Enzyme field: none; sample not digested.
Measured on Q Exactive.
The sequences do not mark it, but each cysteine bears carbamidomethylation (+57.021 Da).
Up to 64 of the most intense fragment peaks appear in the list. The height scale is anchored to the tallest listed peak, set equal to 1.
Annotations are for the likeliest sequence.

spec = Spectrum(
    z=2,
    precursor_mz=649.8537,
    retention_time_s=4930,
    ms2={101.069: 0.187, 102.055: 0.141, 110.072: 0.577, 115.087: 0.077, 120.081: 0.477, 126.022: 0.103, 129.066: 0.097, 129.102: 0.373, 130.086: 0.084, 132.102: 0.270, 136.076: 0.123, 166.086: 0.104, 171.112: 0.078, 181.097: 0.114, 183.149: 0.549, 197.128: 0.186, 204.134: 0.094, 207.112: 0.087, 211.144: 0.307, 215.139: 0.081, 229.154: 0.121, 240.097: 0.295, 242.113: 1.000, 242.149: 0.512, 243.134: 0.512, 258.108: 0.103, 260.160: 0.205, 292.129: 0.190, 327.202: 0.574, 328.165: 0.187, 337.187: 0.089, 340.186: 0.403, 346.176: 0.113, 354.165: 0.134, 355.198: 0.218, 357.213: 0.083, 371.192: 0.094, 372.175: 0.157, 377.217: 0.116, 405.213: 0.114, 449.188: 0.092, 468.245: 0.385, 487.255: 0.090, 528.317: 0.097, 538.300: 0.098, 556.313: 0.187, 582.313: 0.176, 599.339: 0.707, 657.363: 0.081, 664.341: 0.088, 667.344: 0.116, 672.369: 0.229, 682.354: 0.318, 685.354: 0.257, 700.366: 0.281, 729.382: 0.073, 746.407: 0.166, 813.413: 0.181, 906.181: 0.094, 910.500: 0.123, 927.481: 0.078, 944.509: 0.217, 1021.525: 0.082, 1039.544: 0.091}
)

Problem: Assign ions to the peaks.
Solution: {"Imm-E": 102.055, "Imm-F": 120.081, "y1": 132.102, "b3": 242.113, "y2-H2O": 242.149, "y2-NH3": 243.134, "y2": 260.160, "a4": 327.202, "PTF-H2O internal": 328.165, "b4-H2O": 337.187, "PLE internal": 340.186, "PTF internal": 346.176, "b4": 355.198, "y3-H2O": 371.192, "y3-NH3": 372.175, "PLEQ internal": 468.245, "FPLE internal": 487.255, "PLPTF internal": 556.313, "y5-NH3": 582.313, "y5": 599.339, "a7": 672.369, "b7-H2O": 682.354, "PTFPLE internal": 685.354, "b7": 700.366, "y6-NH3": 729.382, "y6": 746.407, "b9": 910.500, "y8-NH3": 927.481, "y8": 944.509, "b10-H2O": 1021.525, "b10": 1039.544}

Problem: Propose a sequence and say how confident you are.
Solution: SGPLPTFPLEQL (confident, 99%)

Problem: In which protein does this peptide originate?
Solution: Villin-1 (Vil1, Q62468), residues 761 to 772.

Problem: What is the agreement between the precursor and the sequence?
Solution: Calc. m/z 649.8532, error +0.8 ppm.

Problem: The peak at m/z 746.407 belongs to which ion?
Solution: m/z 746.407 is identified as y6, representing the last 6 residues (FPLEQL), charge 1+.

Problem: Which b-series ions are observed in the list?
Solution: b3, b4, b7, b9 and b10.